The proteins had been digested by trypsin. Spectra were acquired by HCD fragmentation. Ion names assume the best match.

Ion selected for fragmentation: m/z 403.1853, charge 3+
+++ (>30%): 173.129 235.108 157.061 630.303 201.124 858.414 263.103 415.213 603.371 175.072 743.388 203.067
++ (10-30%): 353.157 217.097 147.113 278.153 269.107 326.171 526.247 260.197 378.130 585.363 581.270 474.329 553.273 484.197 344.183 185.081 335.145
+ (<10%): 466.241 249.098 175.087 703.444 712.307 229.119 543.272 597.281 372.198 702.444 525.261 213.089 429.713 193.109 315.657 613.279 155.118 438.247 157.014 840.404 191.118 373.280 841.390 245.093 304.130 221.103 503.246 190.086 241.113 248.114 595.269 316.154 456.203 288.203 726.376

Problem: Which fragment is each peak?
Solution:
147.113,y1
175.072,a2
203.067,b2
278.153,y2
315.657,y5++
335.145,SQH-H2O internal
353.157,SQH internal
372.198,y6++
378.130,DFD internal
415.213,y3
429.713,y7++
466.241,LSQH internal
484.197,SQHM internal
503.246,y8++
525.261,y4-H2O
526.247,y4-NH3
543.272,y4
613.279,y5-NH3
630.303,y5
743.388,y6
840.404,y7-H2O
841.390,y7-NH3
858.414,y7

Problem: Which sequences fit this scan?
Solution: SDFDLSQHMK (confidence 99%)
Apparently also in the isolation window: TVETLLK, charge 2, m/z 402.25; its peaks: b2 201.124, y2 260.197, y3 373.280, y4 474.329, y5 603.371, y6 702.444